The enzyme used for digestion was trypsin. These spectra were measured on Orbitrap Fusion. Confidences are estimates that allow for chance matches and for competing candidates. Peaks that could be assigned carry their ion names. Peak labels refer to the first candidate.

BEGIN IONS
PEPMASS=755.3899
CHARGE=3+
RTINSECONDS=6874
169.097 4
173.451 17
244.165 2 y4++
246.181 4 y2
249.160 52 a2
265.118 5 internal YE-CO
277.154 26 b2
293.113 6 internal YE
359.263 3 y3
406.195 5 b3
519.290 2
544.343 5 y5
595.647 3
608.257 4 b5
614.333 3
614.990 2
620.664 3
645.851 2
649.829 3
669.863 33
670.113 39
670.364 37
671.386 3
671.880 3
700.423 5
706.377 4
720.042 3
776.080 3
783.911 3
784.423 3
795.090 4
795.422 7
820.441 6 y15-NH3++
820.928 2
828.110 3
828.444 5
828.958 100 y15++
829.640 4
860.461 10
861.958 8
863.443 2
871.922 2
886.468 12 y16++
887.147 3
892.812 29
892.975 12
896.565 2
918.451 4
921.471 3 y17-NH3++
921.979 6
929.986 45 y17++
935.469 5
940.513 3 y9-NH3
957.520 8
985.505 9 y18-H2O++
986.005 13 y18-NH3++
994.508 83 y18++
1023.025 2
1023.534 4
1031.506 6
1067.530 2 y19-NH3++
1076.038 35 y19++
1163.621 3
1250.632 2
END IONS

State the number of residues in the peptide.
Number of residues: 20.

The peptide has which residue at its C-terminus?
Residue: lysine (K).

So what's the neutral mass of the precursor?
That works out to 2263.148 Da: (m/z − 1.00728) × 3.

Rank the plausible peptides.
- IYESDPFARLDQEGVGQLVK (confident)

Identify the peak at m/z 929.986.
Peak at m/z 929.986, assigned y17++: the last 17 residues (SDPFARLDQEGVGQLVK), charge 2+.

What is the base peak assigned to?
The identity of the m/z 828.958 peak is y15++: the last 15 residues (PFARLDQEGVGQLVK), charge 2+.